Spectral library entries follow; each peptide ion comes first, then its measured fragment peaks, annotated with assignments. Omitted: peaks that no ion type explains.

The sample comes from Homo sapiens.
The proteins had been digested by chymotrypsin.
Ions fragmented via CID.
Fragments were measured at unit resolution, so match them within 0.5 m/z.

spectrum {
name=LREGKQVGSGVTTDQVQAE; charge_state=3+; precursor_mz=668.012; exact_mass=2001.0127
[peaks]
219.18(0.09) y2
329.25(0.04) y3-H2O
347.11(0.06) y3
406.31(0.03) b7 2+
446.23(0.02) y4
595.48(0.10) b17 3+
607.15(0.07) b12 2+
619.18(0.33) b18 3+
657.52(0.05) b13 2+
715.03(0.03) b14 2+
779.18(0.17) b15 2+
828.70(0.42) b16 2+
891.47(0.06) y8
892.75(1.00) b17 2+
928.24(0.40) b18 2+
}
Match confidence: 99%